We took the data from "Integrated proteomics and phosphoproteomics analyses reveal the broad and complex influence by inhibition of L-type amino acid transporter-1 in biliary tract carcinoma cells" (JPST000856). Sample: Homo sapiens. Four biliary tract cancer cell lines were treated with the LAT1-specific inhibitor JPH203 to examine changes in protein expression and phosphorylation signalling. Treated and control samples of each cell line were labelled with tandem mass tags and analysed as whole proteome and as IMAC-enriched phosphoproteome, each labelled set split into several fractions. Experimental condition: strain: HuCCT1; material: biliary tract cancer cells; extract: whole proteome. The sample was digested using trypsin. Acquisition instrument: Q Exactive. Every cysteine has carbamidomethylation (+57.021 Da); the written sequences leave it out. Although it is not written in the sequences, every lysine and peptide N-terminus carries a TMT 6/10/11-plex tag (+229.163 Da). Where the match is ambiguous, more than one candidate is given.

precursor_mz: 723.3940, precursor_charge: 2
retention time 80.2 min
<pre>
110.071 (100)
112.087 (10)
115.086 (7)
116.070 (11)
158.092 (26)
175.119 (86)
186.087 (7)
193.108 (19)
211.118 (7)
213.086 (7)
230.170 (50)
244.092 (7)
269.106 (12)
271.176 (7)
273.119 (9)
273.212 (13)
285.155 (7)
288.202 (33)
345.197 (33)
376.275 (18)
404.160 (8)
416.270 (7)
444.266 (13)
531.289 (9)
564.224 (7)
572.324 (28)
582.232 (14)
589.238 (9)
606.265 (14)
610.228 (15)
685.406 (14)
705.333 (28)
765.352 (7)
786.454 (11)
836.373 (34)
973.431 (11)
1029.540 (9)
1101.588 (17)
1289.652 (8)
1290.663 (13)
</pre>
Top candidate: N(+0.98)VQLTENEIR (prob. 99%)
Mods: deamidation on N1
Elemental formula: C58[13C]4H105N16[15N]O22
Mass error: +0.7 ppm
Matched intensity: 47%
Bonds covered: 9 of 9
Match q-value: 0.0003
Protein match: Serine/threonine-protein phosphatase PP1-alpha catalytic subunit (PPP1CA, P62136)
Residues: 27-36
Species: Homo sapiens
Order taken from the database: none
Peak assignments: {"imm R-NH3": 112.09, "y1-NH3": 158.09, "y1": 175.12, "intact tag": 230.17, "y2-NH3": 271.18, "y2": 288.20, "b1": 345.20, "a2": 416.27, "b2": 444.27, "y4": 531.29, "b3": 572.32, "b4": 685.41, "b5": 786.45, "b7": 1029.54, "y9": 1101.59}